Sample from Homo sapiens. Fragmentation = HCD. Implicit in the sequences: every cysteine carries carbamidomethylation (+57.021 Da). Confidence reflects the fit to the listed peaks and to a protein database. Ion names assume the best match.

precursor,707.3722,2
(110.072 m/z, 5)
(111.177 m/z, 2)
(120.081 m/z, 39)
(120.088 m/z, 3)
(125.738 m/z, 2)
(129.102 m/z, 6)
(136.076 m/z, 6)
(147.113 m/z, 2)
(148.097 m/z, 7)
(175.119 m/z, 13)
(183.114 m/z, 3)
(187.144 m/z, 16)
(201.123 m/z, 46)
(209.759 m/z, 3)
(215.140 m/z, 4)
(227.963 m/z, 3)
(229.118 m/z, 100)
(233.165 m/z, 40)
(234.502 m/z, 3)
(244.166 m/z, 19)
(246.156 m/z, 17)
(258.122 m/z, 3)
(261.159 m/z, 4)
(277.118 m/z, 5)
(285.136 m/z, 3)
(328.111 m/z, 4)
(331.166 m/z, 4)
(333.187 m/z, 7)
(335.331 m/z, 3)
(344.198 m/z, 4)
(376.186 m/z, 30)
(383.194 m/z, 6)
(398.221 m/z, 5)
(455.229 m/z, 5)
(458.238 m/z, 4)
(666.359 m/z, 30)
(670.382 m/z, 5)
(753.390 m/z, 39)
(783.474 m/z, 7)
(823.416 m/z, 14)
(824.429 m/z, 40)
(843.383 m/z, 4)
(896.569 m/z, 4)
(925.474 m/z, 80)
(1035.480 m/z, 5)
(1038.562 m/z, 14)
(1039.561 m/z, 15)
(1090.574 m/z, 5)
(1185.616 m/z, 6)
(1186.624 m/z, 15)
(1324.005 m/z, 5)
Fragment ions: 229.118 -> b2; 925.474 -> y9; 201.123 -> a2; 824.429 -> y8; 233.165 -> int FI-CO; 753.390 -> y7; 120.081 -> immonium F; 376.186 -> b3; 666.359 -> y6; 246.156 -> y2; 187.144 -> int IT-CO; 1039.561 -> y10+i; 1038.562 -> y10; 175.119 -> y1; 333.187 -> y3; 136.076 -> immonium Y; 1185.616 -> y11; 277.118 -> int EF; 261.159 -> int FI; 215.140 -> int IT
Best match: VEFITASGYLSAR
Match confidence: 0.99
PTMs: none
Backbone bonds with an ion: 9 of 12
Residues the ladder does not order: V1-E2, G8-L10